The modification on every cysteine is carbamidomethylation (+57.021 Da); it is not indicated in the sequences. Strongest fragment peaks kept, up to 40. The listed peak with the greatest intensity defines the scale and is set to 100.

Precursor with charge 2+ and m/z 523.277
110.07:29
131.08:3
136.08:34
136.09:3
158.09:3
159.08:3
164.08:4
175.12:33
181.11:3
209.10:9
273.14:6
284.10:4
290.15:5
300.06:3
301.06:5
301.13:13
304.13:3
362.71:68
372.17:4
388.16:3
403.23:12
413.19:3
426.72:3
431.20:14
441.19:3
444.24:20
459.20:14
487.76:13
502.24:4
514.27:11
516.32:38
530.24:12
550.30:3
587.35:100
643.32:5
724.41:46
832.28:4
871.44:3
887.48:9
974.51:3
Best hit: ASYHALLDR, 0.99
PTMs: none
Theoretical neutral mass: 1044.5352 Da
Source protein: Phakinin (BFSP2, Q13515)
Neutral mass: 1044.539 Da
Order not shown by the fragments: none
Explained peaks:
110.07:29 = Imm-H
131.08:3 = a2
136.08:34 = Imm-Y
136.09:3 = none
158.09:3 = y1-NH3
159.08:3 = b2
164.08:4 = none
175.12:33 = y1
181.11:3 = int. HA-CO
209.10:9 = int. HA
273.14:6 = none
284.10:4 = none
290.15:5 = y2
300.06:3 = none
301.06:5 = none
301.13:13 = int. YH
304.13:3 = b3-H2O
362.71:68 = y6^2
372.17:4 = int. YHA
388.16:3 = int. SYH
403.23:12 = y3
413.19:3 = none
426.72:3 = none
431.20:14 = a4
441.19:3 = b4-H2O
444.24:20 = y7^2
459.20:14 = b4
487.76:13 = y8^2
502.24:4 = a5
514.27:11 = precursor-H2O^2
516.32:38 = y4
530.24:12 = b5
550.30:3 = none
587.35:100 = y5
643.32:5 = b6
724.41:46 = y6
832.28:4 = none
871.44:3 = b8
887.48:9 = y7
974.51:3 = y8

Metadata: Sample from Homo sapiens. Fragmentation method: HCD.